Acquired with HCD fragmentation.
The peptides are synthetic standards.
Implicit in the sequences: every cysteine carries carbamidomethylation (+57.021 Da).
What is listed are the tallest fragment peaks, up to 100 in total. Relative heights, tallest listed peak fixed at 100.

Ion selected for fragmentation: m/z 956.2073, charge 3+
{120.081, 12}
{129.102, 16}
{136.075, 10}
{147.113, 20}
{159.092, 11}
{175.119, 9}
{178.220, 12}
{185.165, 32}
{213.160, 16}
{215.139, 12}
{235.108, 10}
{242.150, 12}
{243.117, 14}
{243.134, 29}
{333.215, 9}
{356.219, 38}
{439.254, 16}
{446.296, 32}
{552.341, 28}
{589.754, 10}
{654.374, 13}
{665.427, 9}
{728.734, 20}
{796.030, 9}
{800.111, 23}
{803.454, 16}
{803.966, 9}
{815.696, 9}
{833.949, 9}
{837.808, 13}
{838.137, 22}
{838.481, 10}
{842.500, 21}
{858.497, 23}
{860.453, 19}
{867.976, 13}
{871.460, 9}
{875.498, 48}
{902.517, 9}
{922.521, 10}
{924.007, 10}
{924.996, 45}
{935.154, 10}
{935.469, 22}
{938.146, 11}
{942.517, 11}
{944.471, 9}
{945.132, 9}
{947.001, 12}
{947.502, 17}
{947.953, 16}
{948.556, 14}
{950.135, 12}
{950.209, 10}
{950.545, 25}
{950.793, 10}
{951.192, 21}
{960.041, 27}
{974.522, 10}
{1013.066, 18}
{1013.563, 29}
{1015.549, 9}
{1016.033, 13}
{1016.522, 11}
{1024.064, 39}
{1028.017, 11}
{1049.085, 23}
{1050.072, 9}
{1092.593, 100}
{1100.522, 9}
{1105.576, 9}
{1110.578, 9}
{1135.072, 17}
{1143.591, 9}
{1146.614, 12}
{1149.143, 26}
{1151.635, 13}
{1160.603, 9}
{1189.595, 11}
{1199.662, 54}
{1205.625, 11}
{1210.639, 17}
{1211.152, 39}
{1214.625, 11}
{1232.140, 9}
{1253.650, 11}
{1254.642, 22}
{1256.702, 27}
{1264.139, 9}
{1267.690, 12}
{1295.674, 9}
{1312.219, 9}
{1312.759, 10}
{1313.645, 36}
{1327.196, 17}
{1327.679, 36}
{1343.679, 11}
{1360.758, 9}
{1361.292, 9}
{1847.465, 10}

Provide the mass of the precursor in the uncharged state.
2865.600 Da, which is the difference m/z − 1.00728 multiplied by 3.

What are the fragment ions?
147.11 = y1; 333.22 = y3; 446.30 = y4; 842.50 = y8; 1151.64 = y11; 654.37 = y12^2; 803.45 = y15^2; 867.98 = y16^2; 960.04 = y18^2; 1024.06 = y19^2; 1092.59 = y20^2; 1149.14 = y21^2; 1199.66 = y22^2; 837.81 = y23^3; 1312.76 = y24^2; 875.50 = y24^3; 243.13 = b2; 356.22 = b3; 948.56 = b8; 858.50 = b15^2; 1013.07 = b18^2; 1211.15 = b22^2; 1267.69 = b23^2; 1360.76 = b25^2; 129.10 = y1-18; 1015.55 = y19-17^2; 552.34 = b5-18; 665.43 = b6-18; 215.14 = a2; 950.21 = parent-18^3; 950.55 = parent-17^3; 439.25 = internal PLDL; 838.14 = y23^3 iso1; 1013.56 = b18^2 iso1

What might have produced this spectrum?
1. LELLTIHQALEQAVRPPDAPLDLSVK, probability 99%